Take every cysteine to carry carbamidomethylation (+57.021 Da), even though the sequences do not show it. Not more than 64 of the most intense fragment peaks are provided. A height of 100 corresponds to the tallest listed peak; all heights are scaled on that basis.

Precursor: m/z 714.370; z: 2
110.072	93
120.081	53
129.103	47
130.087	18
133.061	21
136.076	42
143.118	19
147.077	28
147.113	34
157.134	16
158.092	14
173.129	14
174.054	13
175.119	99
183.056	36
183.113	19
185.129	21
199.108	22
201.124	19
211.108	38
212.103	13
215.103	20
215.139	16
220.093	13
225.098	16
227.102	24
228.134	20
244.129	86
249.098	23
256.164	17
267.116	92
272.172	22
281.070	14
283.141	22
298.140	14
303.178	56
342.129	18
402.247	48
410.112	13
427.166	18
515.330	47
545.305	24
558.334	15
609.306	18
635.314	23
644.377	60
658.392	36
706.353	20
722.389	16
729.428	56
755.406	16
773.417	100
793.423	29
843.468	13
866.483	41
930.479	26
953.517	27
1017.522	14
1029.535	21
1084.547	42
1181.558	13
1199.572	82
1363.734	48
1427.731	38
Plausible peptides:
1) (pyro)-QVSLSHAITSM(ox)VR: 0.99
Elemental formula: C60H102N18O20S; Intensity explained: 31%; Bonds covered: 8 of 12; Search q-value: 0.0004; Measured neutral mass: 1426.725 Da
Fragment annotation:
110.072	93 imm. H
120.081	53 none
129.103	47 none
130.087	18 none
133.061	21 none
136.076	42 none
143.118	19 none
147.077	28 none
147.113	34 none
157.134	16 none
158.092	14 y1-NH3
173.129	14 none
174.054	13 none
175.119	99 y1
183.056	36 none
183.113	19 a2
185.129	21 none
199.108	22 none
201.124	19 none
211.108	38 b2
212.103	13 none
215.103	20 none
215.139	16 none
220.093	13 none
225.098	16 none
227.102	24 none
228.134	20 none
244.129	86 none
249.098	23 none
256.164	17 none
267.116	92 none
272.172	22 none
281.070	14 none
283.141	22 none
298.140	14 b3
303.178	56 none
342.129	18 none
402.247	48 none
410.112	13 none
427.166	18 none
515.330	47 none
545.305	24 y5-CH4SO
558.334	15 none
609.306	18 y5
635.314	23 b6
644.377	60 none
658.392	36 y6-CH4SO
706.353	20 b7
722.389	16 y6
729.428	56 y7-CH4SO
755.406	16 none
773.417	100 none
793.423	29 y7
843.468	13 none
866.483	41 y8-CH4SO
930.479	26 y8
953.517	27 y9-CH4SO
1017.522	14 y9
1029.535	21 none
1084.547	42 none
1181.558	13 none
1199.572	82 none
1363.734	48 none
1427.731	38 precursor

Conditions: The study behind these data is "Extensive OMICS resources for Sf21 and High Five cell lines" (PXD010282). The study's record names Spodoptera frugiperda and Trichoplusia ni. Conditions of this sample: strain: Sf21; material: cells; extract: tryptic peptides, high pH reversed-phase prefractionated; method: MaxQuant Andromeda peak list, HCD FTMS. The protease here was trypsin. These are deconvoluted peaks, so an ion of higher charge, the precursor included, can appear at its 1+ m/z.